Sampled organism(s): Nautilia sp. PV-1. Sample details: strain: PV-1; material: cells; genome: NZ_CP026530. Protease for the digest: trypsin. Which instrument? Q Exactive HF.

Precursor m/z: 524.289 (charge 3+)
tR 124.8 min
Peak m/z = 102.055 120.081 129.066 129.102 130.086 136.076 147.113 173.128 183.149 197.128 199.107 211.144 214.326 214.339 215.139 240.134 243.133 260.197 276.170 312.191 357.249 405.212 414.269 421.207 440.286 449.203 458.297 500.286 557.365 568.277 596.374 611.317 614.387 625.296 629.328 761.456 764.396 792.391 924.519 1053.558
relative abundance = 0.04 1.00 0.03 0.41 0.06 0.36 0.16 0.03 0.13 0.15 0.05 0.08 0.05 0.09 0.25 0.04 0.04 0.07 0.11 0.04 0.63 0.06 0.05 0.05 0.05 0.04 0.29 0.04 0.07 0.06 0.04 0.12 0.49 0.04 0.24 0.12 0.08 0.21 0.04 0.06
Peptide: EIFKEYFGVTPLK (secure, 99%)
Modified residues: none | Elemental formula: C77H115N15O20 | Theoretical neutral mass: 1569.8443 Da | Explained intensity: 88% | Cleavages seen: 10 of 12 | Source protein: Large ribosomal subunit protein uL23 (rplW, B9L6N1) | Location: 40-52
Ions assigned:
- a1, 102.06
- F immonium, 120.08
- y1-H2O, 129.10
- y1-NH3, 130.09
- Y immonium, 136.08
- y1, 147.11
- internal-PL-CO, 183.15
- internal-TP, 199.11
- internal-PL, 211.14
- a2, 215.14
- b2, 243.13
- y2, 260.20
- internal-FK, 276.17
- internal-TPL, 312.19
- y3, 357.25
- internal-FKE, 405.21
- internal-KEY, 421.21
- y4-H2O, 440.29
- y4, 458.30
- b4-H2O, 500.29
- y5, 557.37
- internal-FKEY, 568.28
- y6-H2O, 596.37
- y6, 614.39
- b5-H2O, 629.33
- y7, 761.46
- b6-H2O, 792.39
- y8, 924.52
- y9, 1053.56